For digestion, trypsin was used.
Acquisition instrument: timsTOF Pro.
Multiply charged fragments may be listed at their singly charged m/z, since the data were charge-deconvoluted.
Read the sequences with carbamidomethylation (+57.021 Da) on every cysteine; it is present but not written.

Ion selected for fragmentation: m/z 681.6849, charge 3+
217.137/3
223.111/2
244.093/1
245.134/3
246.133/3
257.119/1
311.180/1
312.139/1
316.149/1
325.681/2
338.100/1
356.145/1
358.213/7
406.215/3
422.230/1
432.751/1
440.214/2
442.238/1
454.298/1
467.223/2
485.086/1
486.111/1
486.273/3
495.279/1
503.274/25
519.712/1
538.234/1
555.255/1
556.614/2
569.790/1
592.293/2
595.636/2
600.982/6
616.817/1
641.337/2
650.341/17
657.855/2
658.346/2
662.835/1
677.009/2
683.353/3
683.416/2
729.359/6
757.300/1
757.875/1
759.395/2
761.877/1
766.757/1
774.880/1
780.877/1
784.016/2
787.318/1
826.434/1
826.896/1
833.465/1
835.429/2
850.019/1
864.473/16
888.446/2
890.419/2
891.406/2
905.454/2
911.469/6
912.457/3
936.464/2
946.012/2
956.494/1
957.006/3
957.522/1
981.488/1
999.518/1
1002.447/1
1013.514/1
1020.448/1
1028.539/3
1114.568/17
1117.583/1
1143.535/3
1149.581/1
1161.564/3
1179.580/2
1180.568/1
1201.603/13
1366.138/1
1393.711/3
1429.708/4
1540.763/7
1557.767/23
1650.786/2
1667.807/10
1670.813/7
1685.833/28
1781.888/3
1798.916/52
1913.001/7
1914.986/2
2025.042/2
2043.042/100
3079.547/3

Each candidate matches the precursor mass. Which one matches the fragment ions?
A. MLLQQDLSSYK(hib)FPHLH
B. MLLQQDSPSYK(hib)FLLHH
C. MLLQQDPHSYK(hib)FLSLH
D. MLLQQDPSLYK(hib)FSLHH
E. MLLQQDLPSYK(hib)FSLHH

It's A: MLLQQDLSSYK(hib)FPHLH. Matches (b and y ions) = 19 for A, 11 for B, 10 for C, 11 for D and 12 for E.

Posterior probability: 0.90
Peak labels:
- prec, 2043.042
- y14, 1798.916
- y13, 1685.833
- y4, 503.274
- y12, 1557.767
- y5, 650.341
- y8, 1114.568
- y6, 864.473
- y9, 1201.603
- y13-H2O, 1667.807
- b12, 1540.763
- b3, 358.213
- b6, 729.359
- b8-H2O, 911.469
- y11, 1429.708
- a2, 217.137
- y3, 406.215
- b11, 1393.711
- y14-NH3, 1781.888
- b4, 486.273
- b8-NH3, 912.457
- b10-H2O, 1161.564
- b2, 245.134
- y10^2, 657.855
- b10, 1179.580
- y9-H2O^2, 592.293
- y15^2, 956.494
- internal QD, 244.093
- internal DLS, 316.149
- b12-H2O^2, 761.877